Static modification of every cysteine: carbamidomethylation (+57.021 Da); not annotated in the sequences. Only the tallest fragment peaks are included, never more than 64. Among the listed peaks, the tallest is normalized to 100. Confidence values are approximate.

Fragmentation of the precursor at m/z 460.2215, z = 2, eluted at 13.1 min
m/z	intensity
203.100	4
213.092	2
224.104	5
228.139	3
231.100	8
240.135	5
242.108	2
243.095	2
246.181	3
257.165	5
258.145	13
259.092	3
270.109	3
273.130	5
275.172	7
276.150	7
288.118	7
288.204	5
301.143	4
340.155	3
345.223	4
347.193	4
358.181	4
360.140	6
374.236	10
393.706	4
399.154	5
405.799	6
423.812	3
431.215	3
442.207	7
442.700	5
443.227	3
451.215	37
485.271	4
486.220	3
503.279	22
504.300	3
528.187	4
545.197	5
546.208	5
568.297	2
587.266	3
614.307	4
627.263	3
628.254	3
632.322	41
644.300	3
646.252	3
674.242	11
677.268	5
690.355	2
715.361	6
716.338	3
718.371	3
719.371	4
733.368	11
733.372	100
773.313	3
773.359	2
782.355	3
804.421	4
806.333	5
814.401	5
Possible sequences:
* DATEEVQK - 99%
Mods: none
Explained intensity: 63%
Backbone bonds with an ion: 6 of 7
Observed mass: 918.428 Da
Order taken from the database: Q7-K8
What each peak is:
  258.145 y2-NH3
  259.092 EE internal
  270.109 b3-H2O
  275.172 y2
  288.118 b3
  358.181 y6-H2O^2+
  360.140 TEE internal
  374.236 y3
  393.706 y7-H2O^2+
  399.154 b4-H2O
  451.215 p-H2O^2+
  485.271 y4-H2O
  486.220 EEVQ internal
  503.279 y4
  528.187 b5-H2O
  546.208 b5
  614.307 y5-H2O
  627.263 b6-H2O
  632.322 y5
  715.361 y6-H2O
  716.338 y6-NH3
  733.372 y6
  804.421 y7

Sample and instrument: Species of origin: Oncorhynchus mykiss. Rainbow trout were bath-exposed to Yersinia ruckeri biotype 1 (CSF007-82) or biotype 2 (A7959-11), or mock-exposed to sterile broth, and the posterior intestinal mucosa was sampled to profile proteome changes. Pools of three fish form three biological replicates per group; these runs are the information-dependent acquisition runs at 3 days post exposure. Sample conditions: material: posterior intestinal mucosa; treatment: Yersinia ruckeri biotype 2 (A7959-11) bath exposure; time: 3 days post exposure; extract: FASP tryptic digest. Protease for the digest: trypsin. Instrument = TripleTOF 5600.